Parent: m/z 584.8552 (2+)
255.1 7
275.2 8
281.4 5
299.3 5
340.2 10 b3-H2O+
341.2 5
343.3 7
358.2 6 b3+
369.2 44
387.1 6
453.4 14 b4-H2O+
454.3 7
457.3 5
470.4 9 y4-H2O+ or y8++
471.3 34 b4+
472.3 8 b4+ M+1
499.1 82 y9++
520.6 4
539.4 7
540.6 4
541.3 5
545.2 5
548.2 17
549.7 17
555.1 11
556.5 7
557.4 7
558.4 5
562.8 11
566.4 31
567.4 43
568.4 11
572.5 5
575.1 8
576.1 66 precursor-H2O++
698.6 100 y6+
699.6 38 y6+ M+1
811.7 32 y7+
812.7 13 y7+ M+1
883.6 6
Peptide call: D[Carbamidomethyl]GKLPLLLSR (confidence 45%); or [Carbamidomethyl]-DGKLPLLLSR (confidence 20%); or DGK[Carbamidomethyl]LPLLLSR (confidence 5%)
Localization is not certain.
Precursor neutral mass: 1167.696 Da

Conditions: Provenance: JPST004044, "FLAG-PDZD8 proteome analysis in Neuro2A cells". Derived from Mus musculus. The sample: strain: Neuro2A; material: cells; extract: FLAG immunoprecipitate. Proteolytic enzyme: trypsin. Instrument of acquisition: LTQ Orbitrap. Fragment m/z values are accurate only to about 0.5.